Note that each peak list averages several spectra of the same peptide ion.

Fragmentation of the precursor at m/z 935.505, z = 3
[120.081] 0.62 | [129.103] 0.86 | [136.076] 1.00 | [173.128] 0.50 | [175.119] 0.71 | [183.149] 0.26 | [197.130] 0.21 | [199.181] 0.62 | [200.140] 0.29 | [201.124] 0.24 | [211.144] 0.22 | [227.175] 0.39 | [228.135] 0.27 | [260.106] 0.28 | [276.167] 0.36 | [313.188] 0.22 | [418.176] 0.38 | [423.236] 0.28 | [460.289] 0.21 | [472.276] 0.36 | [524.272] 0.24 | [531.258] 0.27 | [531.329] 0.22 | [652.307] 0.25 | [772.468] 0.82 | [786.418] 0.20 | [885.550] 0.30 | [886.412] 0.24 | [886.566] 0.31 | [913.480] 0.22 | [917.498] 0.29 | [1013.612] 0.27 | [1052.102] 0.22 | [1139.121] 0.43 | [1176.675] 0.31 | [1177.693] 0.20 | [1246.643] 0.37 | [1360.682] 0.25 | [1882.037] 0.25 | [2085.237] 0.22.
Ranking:
1) SAMQLPPETIFAQTLYQIGALAAITR (fairly high, 90%)
Modified residues: none
Elemental formula: C127H206N32O37S
Monoisotopic mass: 2803.4942 Da
Intensity explained: 49%
Fragment ions:
Imm-F 120.081
Imm-Y 136.076
y1 175.119
internal LP-CO 183.149
internal LP 211.144
internal MQ 260.106
y2 276.167
internal GALA 313.188
b4 418.176
y4 460.289
b5 531.258
y5 531.329
y8 772.468
y9 885.550
y9 isotope 886.566
y10 1013.612
y11 1176.675
y11 isotope 1177.693

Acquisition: organism=Escherichia coli. Precursor fragmentation: HCD.